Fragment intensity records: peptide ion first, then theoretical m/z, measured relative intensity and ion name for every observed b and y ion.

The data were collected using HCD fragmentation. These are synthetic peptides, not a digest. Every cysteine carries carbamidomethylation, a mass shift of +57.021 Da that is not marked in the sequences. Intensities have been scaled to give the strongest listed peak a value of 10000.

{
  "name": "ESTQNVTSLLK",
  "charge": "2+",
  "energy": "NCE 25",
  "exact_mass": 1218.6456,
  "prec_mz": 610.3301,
  "mz": [147.113, 217.082, 260.197, 318.130, 330.718, 373.281, 446.188, 451.769, 460.313, 502.293, 545.809, 560.231, 561.361, 659.299, 660.429, 760.347, 774.472, 847.379, 902.531, 960.463, 1003.578, 1073.547, 1090.610],
  "RelativeIntensity": [2964, 860, 2188, 188, 14, 939, 295, 1214, 3101, 3369, 510, 305, 10000, 360, 3977, 107, 7275, 47, 1996, 165, 1531, 129, 165],
  "ann": ["y1", "b2", "y2", "b3", "y6^2+", "y3", "b4", "y8^2+", "y4", "y9^2+", "y10^2+", "b5", "y5", "b6", "y6", "b7", "y7", "b8", "y8", "b9", "y9", "b10", "y10"]
}

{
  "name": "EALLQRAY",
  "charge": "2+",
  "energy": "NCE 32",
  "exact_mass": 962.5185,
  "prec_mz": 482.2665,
  "mz": [182.081, 201.087, 253.118, 269.143, 314.171, 325.685, 382.227, 409.219, 417.745, 427.255, 537.278, 650.362, 711.415, 763.446, 782.452, 834.483],
  "RelativeIntensity": [738, 2683, 243, 76, 771, 602, 175, 2544, 23, 48, 10000, 8037, 146, 3264, 105, 480],
  "ann": ["y1", "b2", "y2", "y4^2+", "b3", "y5^2+", "y6^2+", "y3", "y7^2+", "b4", "y4", "y5", "b6", "y6", "b7", "y7"]
}

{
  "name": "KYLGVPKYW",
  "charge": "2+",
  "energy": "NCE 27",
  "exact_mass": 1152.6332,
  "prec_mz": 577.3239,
  "mz": [205.097, 292.166, 368.160, 405.250, 462.271, 475.279, 496.255, 561.340, 593.308, 658.392, 692.377, 749.398, 786.487, 862.482, 949.551, 1025.546],
  "RelativeIntensity": [2654, 1835, 4285, 1772, 296, 2426, 409, 5981, 10000, 1556, 523, 2505, 2412, 4297, 1865, 3513],
  "ann": ["y1", "b2", "y2", "b3", "b4", "b8^2+", "y3", "b5", "y4", "b6", "y5", "y6", "b7", "y7", "b8", "y8"]
}

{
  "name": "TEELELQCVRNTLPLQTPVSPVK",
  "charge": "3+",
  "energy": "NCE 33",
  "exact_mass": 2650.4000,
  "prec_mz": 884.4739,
  "mz": [147.113, 231.098, 343.234, 360.140, 430.266, 473.224, 533.319, 602.267, 626.387, 727.435, 737.354, 842.422, 905.006, 969.035, 1025.578, 1065.630, 1090.099],
  "RelativeIntensity": [2954, 7012, 4355, 5024, 3545, 1323, 2161, 2078, 6182, 1530, 1545, 1639, 1356, 1890, 2445, 10000, 1742],
  "ann": ["y1", "b2", "y3", "b3", "y4", "b4", "y10^2+", "b5", "y6", "y7", "b12^2+", "b14^2+", "y16^2+", "y17^2+", "y18^2+", "y10", "y19^2+"]
}

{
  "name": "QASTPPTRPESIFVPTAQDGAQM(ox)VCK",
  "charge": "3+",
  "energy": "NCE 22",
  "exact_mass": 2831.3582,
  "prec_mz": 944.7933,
  "mz": [147.113, 200.103, 287.135, 307.143, 388.183, 406.212, 526.729, 553.247, 562.247, 633.328, 661.297, 681.306, 706.862, 710.832, 756.396, 804.923, 809.364, 839.437, 890.965, 924.391, 954.994, 1052.450, 1123.487, 1265.648, 1273.623, 1317.139, 1321.588, 1412.717, 1420.656, 1511.785],
  "RelativeIntensity": [307, 1215, 345, 839, 945, 317, 177, 368, 316, 1118, 10000, 326, 3179, 1105, 3828, 266, 1226, 298, 301, 1390, 251, 1046, 565, 442, 229, 262, 7373, 461, 321, 2678],
  "ann": ["y1", "b2", "b3", "y2", "b4", "y3", "y9^2+", "y4", "y10^2+", "b12^2+", "y12^2+", "y5", "b13^2+", "y13^2+", "b14^2+", "b15^2+", "y7", "b8", "b17^2+", "y8", "b18^2+", "y9", "y10", "b12", "y23^2+", "y24^2+", "y12", "b13", "y13", "b14"]
}

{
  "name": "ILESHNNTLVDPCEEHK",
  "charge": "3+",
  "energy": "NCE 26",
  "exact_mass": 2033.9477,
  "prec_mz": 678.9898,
  "mz": [147.113, 227.175, 284.172, 356.218, 400.174, 404.701, 413.214, 455.225, 457.687, 507.221, 511.767, 542.257, 561.301, 563.763, 580.309, 614.287, 618.815, 694.352, 702.288, 728.330, 796.860, 799.340, 808.395, 840.376, 904.897, 909.442, 914.367, 944.928, 961.439, 1013.436, 1022.527, 1121.595, 1126.520, 1227.567, 1236.622],
  "RelativeIntensity": [377, 1938, 724, 318, 9092, 280, 279, 4678, 2435, 1805, 2072, 423, 777, 296, 292, 115, 1139, 271, 679, 110, 496, 10000, 637, 1041, 3958, 4121, 7002, 399, 1755, 5132, 3069, 1084, 757, 113, 2281],
  "ann": ["y1", "b2", "y2", "b3", "y6^2+", "b7^2+", "y3", "b8^2+", "y7^2+", "y8^2+", "b9^2+", "y4", "b10^2+", "y9^2+", "b5", "y10^2+", "b11^2+", "b6", "y5", "y12^2+", "y13^2+", "y6", "b7", "y14^2+", "y15^2+", "b8", "y7", "b16^2+", "y16^2+", "y8", "b9", "b10", "y9", "y10", "b11"]
}